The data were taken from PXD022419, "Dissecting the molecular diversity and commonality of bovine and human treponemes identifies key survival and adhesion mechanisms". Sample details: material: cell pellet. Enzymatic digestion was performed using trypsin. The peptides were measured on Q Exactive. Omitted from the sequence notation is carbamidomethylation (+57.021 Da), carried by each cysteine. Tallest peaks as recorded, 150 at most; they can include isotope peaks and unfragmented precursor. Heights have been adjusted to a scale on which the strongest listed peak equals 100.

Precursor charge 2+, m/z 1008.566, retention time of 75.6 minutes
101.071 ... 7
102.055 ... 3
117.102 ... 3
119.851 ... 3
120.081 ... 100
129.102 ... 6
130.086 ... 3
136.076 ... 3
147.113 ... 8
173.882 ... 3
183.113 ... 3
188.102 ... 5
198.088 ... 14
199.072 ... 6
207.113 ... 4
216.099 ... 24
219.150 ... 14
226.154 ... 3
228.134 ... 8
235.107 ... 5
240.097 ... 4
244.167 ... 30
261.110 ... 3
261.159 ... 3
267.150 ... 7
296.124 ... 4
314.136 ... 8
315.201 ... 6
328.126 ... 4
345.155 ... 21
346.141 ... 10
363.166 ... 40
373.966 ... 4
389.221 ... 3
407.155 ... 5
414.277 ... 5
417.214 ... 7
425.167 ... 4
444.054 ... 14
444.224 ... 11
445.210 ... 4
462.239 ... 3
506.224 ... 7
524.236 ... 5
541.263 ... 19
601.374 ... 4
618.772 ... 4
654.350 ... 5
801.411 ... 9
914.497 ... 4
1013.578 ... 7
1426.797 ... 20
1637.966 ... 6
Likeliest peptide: QSFVQPDTVQLFLVVAPK (90%)
Mods: none | Formula: C95H150N22O26 | Monoisotopic mass: 2015.1092 Da | Cleavages seen: 7 of 17 | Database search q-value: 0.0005 | Neutral mass: 2015.117 Da | Order not shown by the fragments: Q1-S2, Q5-V14
What each peak is:
- y1, 147.113
- y2, 244.167
- y3, 315.201
- y4, 414.277
- b2, 216.099
- b3, 363.166
- b4, 462.239
- y1-H2O, 129.102
- y1-NH3, 130.086
- y2-H2O, 226.154
- b2-H2O, 198.088
- b2-NH3, 199.072
- b3-H2O, 345.155
- b3-NH3, 346.141
- b4-H2O, 444.224
- b4-NH3, 445.210
- a1, 101.071
- a2, 188.102
- int. SF-CO, 207.113
- int. VQ, 228.134
- int. SF, 235.107
- int. LF, 261.159
- int. PDT-H2O, 296.124
- int. PDT, 314.136
- int. QLF, 389.221
- int. PDTVQ, 541.263
- int. PDTVQL, 654.350
- imm F, 120.081